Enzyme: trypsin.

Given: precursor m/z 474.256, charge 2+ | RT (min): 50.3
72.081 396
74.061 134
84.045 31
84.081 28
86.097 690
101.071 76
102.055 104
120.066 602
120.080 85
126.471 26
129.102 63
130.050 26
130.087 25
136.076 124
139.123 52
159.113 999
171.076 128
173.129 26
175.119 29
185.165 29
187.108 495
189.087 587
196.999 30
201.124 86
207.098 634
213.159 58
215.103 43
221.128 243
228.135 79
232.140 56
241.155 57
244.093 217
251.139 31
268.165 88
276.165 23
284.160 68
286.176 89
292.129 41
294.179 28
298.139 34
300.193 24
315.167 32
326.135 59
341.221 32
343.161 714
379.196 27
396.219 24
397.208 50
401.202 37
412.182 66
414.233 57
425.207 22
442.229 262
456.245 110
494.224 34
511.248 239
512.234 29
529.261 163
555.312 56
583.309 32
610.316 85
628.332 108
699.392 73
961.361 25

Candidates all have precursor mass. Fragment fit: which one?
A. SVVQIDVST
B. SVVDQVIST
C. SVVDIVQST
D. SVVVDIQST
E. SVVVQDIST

B fits best. Totals of matched b and y ions: 5 for A, 7 for B, 5 for C, 4 for D and 5 for E.

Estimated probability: 99%
Fragment matches: a_2 (159.113), int(VDQ) (343.161), imm L/I (86.097), y_2 (207.098), y_1 (120.066), y_2-H2O (189.087), b_2 (187.108), imm V (72.081), int(VVDQ) (442.229), b_5-H2O (511.248), int(DQ) (244.093), b_5 (529.261), imm T (74.061), int(DQVI) (456.245), b_6 (628.332), y_1-H2O (102.055), b_3 (286.176), b_3-H2O (268.165), int(IS) (201.124), b_6-H2O (610.316), int(QV) (228.135), imm Q (101.071), int(VI) (213.159), int(VD) (215.103), b_4 (401.202), int(QVI) (341.221), imm Q-NH3 (84.045), int(VI-CO) (185.165), b_5-NH3 (512.234), int(IS-CO) (173.129), int(VIS) (300.193)